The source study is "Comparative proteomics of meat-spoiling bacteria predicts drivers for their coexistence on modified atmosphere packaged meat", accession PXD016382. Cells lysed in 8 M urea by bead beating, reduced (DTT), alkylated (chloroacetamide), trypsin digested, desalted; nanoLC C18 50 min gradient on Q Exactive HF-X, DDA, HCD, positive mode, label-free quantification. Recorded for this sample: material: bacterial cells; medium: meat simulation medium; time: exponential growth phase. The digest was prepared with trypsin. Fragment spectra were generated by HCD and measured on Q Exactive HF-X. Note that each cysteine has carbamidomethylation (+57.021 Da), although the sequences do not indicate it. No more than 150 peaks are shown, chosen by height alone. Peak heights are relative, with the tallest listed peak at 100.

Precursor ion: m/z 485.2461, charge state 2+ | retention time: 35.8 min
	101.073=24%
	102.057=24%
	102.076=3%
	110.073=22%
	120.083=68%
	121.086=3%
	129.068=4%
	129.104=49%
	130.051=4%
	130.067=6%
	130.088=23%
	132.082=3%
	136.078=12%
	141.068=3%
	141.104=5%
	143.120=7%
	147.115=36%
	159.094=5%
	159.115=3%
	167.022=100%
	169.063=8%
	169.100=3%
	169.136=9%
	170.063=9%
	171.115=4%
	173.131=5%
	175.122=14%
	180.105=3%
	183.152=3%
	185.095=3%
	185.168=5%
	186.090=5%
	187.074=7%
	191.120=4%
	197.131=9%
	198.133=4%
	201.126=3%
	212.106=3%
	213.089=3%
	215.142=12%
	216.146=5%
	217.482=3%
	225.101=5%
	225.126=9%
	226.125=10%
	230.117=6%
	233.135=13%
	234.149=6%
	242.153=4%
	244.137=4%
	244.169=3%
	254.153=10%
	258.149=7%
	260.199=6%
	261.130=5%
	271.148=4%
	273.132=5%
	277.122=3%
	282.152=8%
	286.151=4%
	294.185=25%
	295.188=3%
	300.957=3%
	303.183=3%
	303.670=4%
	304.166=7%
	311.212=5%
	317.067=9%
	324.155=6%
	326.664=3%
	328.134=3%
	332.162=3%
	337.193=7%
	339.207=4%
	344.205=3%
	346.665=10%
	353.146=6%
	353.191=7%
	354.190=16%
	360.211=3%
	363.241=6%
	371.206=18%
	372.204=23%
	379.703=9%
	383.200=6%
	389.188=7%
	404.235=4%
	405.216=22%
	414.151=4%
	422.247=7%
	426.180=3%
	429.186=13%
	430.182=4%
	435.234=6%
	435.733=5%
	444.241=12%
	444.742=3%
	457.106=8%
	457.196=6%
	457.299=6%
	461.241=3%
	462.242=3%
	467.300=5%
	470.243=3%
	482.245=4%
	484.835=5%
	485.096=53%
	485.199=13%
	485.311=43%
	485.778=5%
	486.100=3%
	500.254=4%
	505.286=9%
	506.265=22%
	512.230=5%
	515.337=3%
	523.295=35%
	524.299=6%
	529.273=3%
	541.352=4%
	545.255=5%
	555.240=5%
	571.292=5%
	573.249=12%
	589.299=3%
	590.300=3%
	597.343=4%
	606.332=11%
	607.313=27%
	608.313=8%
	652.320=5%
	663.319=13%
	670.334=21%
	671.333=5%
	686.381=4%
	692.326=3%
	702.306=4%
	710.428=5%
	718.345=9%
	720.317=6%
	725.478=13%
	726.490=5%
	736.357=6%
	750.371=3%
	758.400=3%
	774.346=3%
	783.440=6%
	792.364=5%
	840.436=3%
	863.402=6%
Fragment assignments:
y1 +K	147.115
y2 +F	294.185
y3 +Q	422.247
y4 +T	523.295
y5 +M[Oxidation]	670.334
y7 +GL	840.436
b2 +EG	187.074
y1-H2O	129.104
y1-NH3	130.088
y3-H2O	404.235
y3-NH3	405.216
y4-H2O	505.286
y4-NH3	506.265
y5-CH4SO	606.332
y5-H2O	652.320
y5-H2O²⁺	326.664
b2-H2O	169.063
b3-H2O	282.152
b4-CH4SO	383.200
b4-H2O	429.186
a1	102.057
Q immonium	101.073
F immonium	120.083
Q immonium isotope	102.076
F immonium isotope	121.086
y2 isotope	295.188
y4 isotope	524.299
y5 isotope	671.333
Rank 1: EGLM[Oxidation]TQFK
Conf.: 99%
Modified residues: oxidation on M4 | Theoretical neutral mass: 968.4637 Da | Precursor error: +14.4 ppm | Explained intensity: 33% | Bond coverage: 7 of 7 | From protein: DNA gyrase subunit A (gyrA, A0A2X0Q2P5) | Position in protein: 408-415 | Protein's organism: Brochothrix thermosphacta
Further peaks fit a co-eluting peptide: M[Oxidation]LFGQAEYEHSK [z=3] - y2 234.149, b2 261.130, y4 500.254, y5 663.319, y6 792.364, y7 863.402